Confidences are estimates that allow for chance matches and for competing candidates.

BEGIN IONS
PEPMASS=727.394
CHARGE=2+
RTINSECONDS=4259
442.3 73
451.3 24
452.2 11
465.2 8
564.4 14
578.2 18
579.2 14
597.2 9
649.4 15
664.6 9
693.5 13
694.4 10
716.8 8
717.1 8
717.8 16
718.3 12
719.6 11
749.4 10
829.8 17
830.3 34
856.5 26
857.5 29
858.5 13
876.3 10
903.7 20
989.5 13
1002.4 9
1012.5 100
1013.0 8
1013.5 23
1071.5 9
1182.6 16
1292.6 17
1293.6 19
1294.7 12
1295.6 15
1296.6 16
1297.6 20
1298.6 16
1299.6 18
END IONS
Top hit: (tmtpro)-C(cam)LAFTDVAPR - 0.99
Mods: a TMTpro tag on the N-terminus and carbamidomethylation on C1
Theoretical neutral mass: 1452.7720 Da
Share of listed intensity explained: 36%
Stretches of unproven order: F4-D6, V7-A8, P9-R10
Peak annotations:
y4	442.3
b1	465.2
b2	578.2
b3	649.4
precursor-H2O^2+	718.3
y8	876.3
y9	989.5
b6	1012.5
b8	1182.6

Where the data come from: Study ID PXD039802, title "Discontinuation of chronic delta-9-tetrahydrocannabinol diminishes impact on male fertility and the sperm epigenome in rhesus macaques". In terms of species, the sample is from Macaca mulatta. Experimental condition: run type: fraction series; material: seminal fluid; mixed conditions: pre-THC, moderate THC, heavy THC and post-discontinuation samples plus pooled reference. The sample was digested using trypsin. MS instrument: Orbitrap Fusion. Low-resolution MS/MS; allow 0.5 m/z on fragment masses.